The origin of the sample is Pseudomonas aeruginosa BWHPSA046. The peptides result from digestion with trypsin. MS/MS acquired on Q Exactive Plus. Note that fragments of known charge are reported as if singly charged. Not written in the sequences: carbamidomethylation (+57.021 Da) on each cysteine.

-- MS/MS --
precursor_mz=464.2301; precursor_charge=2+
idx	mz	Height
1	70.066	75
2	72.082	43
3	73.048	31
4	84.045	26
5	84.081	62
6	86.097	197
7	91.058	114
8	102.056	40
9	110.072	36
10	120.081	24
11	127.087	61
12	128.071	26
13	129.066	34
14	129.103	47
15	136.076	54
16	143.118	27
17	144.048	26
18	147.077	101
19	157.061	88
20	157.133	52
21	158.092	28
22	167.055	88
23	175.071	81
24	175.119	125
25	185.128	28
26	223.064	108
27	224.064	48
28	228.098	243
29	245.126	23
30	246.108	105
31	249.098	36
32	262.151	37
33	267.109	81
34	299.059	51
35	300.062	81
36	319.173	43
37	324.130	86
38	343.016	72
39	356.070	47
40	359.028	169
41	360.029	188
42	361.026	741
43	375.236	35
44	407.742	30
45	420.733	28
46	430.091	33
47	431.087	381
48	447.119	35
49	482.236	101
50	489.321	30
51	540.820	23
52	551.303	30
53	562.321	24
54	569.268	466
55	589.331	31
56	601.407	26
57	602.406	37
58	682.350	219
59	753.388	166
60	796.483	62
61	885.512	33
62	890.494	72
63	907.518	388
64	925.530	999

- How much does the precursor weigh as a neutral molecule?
  In daltons, 926.446, from (m/z − 1.00728) × 2.

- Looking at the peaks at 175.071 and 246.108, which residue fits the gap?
  The distance between the peaks is 71.037, which fits the residue mass of alanine (A), 71.037.

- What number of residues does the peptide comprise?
  9 residues in total.

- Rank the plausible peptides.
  {"SSALSYGSR": "confident, 99%"}

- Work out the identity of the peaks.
  m/z 569.268: y5
m/z 228.098: b3-H2O
m/z 682.350: y6
m/z 86.097: Imm-L/I
m/z 753.388: y7
m/z 175.119: y1
m/z 246.108: b3
m/z 482.236: y4
m/z 147.077: a2
m/z 157.061: b2-H2O
m/z 175.071: b2
m/z 136.076: Imm-Y
m/z 319.173: y3
m/z 262.151: y2
m/z 158.092: y1-NH3
m/z 245.126: y2-NH3

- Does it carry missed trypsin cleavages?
  No.

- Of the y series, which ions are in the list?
  y1, y2, y3, y4, y5, y6 and y7.